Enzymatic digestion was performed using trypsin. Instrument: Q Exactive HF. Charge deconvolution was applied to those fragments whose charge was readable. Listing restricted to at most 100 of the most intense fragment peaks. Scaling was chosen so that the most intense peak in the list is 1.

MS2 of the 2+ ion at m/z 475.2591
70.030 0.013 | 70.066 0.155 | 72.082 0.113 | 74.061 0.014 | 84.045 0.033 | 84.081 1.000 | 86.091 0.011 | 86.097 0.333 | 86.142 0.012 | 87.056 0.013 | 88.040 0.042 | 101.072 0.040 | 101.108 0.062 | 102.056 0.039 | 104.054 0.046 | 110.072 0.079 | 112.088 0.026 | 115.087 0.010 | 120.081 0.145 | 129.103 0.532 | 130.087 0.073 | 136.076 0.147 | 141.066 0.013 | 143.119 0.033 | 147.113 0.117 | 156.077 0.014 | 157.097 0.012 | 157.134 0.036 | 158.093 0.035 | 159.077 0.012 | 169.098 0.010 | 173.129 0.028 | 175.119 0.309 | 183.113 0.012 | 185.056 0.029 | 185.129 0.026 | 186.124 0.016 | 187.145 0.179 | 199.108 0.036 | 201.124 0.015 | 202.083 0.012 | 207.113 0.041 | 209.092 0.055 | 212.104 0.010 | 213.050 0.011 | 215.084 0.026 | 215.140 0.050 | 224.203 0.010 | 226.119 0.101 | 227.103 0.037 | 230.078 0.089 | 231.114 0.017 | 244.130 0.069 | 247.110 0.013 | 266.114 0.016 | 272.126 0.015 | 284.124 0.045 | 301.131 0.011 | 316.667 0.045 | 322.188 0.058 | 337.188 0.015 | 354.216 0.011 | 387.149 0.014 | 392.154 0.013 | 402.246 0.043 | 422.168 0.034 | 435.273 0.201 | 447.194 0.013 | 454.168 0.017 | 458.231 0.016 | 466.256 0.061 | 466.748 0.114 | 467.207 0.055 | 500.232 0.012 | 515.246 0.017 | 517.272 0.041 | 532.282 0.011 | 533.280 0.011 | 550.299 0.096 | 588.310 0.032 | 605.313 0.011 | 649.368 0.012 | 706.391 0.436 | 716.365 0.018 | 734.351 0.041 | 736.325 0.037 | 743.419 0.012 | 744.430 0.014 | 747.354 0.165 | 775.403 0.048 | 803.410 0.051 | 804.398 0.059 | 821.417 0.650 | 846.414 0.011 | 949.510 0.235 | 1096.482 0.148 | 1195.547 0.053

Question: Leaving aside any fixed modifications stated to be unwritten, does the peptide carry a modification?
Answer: Yes, the peptide carries deamidation on N2.

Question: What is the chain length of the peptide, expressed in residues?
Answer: 8 residues.

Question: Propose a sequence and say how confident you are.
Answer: KN[+0.9840]GVDIFR, 99%

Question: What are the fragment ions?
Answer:
y1+	175.119
y2+	322.188
y3+	435.273
y4+	550.299
y5+	649.368
y6+	706.391
y7+	821.417
b2+	244.130
b5+	515.246
b7+	775.403
y1-NH3+	158.093
y7-H2O+	803.410
y7-NH3+	804.398
b2-H2O+	226.119
b2-NH3+	227.103
b3-NH3+	284.124
a1+	101.108
p-H2O++	466.256
p-NH3++	466.748
p+	949.510
int(GV-CO)	129.103
int(GV)	157.097
int(N[+0.9840]GV)	272.126
int(N[+0.9840]GVD)	387.149
Imm-V	72.082
Imm-K-NH3	84.081
Imm-L/I	86.097
Imm-D	88.040
Imm-R-NH3	112.088
Imm-F	120.081

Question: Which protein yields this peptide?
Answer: Pyruvate carboxylase (SMACR_05967, A0A8S8ZUM7), residues 641 to 648.

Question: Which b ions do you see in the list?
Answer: b2, b5 and b7.

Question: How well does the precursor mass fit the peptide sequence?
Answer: Since the calculated m/z is 475.2587, the error works out to +0.8 ppm.